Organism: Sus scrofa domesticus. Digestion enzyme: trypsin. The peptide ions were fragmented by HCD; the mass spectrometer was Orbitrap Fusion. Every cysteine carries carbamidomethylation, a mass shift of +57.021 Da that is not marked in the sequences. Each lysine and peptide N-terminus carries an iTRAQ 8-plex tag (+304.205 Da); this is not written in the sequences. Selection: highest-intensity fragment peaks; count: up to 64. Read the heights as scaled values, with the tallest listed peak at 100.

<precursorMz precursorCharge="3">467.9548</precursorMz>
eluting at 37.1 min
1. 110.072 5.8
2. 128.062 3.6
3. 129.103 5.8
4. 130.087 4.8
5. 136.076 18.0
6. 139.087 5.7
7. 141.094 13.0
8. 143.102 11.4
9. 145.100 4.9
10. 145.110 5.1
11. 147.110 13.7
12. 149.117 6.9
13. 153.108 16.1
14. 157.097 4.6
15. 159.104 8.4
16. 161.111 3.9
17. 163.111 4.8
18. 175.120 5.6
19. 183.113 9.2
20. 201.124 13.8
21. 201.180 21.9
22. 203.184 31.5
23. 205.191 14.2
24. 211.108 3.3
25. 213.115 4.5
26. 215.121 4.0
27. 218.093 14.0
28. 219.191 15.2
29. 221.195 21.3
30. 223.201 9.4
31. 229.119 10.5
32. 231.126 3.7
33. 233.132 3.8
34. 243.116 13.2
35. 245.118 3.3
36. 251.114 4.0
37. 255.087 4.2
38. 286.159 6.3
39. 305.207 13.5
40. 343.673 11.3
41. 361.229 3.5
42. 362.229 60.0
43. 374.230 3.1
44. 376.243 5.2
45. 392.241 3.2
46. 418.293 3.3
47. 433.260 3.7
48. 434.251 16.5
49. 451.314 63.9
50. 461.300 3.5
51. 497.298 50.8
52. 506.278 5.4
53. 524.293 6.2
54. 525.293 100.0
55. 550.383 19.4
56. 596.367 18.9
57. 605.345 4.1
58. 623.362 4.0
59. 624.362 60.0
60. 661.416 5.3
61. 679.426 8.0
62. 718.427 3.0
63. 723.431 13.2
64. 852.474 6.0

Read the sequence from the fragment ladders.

The neutral mass calculated from the precursor m/z 467.9548 and charge 3+ is 1400.843 Da.

y ions read from the C-terminal end; the starting point is water plus a proton (19.018):
y1 451.314: +432.296 = K(+304.21)
y2 550.383: +99.069 = V
y3 679.426: +129.043 = E
Delta (MH+ - last y): 722.42 = a gap (residues unknown)

Start at 1.007 (a proton) and follow the b series from the N-terminus:
b1 362.229: +361.222 = G with the terminal +304.21
b2 525.293: +163.064 = Y
b3 624.362: +99.069 = V
b4 723.431: +99.069 = V
b5 852.474: +129.043 = E
Difference between MH+ less water and the last b ion: 531.37 = possibly K(+304.21) + V (order not shown)

Peptide matched to the spectrum: GYVVEVK, computed mass 1400.849 Da.

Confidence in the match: 99%
Ion assignments: {"imm(Y)": 136.08, "int(VE-18)": 211.11, "int(VE)": 229.12, "b1": 362.23, "y1": 451.31, "a2": 497.30, "b2": 525.29, "y2": 550.38, "a3": 596.37, "b3": 624.36, "y3-18": 661.42, "y3": 679.43, "b4": 723.43, "b5": 852.47}